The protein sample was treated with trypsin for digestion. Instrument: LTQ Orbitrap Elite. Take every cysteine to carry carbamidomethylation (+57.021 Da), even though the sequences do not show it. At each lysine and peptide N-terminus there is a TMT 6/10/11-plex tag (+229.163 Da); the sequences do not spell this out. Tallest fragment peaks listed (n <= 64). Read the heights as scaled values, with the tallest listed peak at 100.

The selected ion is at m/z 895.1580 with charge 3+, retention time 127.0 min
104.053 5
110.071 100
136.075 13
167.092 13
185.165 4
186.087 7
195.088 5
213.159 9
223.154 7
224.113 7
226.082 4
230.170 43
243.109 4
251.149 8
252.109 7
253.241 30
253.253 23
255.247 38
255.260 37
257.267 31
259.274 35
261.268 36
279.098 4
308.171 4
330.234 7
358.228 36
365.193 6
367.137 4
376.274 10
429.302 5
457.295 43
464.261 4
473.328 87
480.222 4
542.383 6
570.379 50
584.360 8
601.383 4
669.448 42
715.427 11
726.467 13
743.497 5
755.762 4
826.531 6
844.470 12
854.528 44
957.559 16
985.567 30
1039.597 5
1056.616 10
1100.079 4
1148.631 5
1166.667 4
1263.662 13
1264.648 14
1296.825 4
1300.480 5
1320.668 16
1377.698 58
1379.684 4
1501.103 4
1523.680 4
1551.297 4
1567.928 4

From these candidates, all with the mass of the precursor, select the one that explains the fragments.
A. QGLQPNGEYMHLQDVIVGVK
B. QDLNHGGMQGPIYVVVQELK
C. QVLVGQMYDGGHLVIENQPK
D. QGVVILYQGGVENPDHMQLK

C. Looking at matched b and y ions, we get 2 for A, 2 for B, 18 for C and 3 for D.

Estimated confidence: 99%
Fragment matches:
imm(M)	104.053
imm(H)	110.071
imm(Y)	136.075
internal-GH-28	167.092
internal-VL-28	185.165
internal-GQ	186.087
internal-GH	195.088
internal-VL	213.159
internal-HL-28	223.154
whole tag	230.170
internal-NQ	243.109
internal-HL	251.149
internal-GGH	252.109
internal-YD	279.098
internal-GHL	308.171
a1	330.234
b1	358.228
internal-GGHL	365.193
internal-DGGH	367.137
y1	376.274
a2	429.302
b2	457.295
y2	473.328
a3	542.383
b3	570.379
y3-17	584.360
y3	601.383
b4	669.448
y4	715.427
b5	726.467
a6	826.531
y5	844.470
b6	854.528
y6	957.559
b7	985.567
y7-17	1039.597
y7	1056.616
b8	1148.631
b9	1263.662
b10	1320.668
b11	1377.698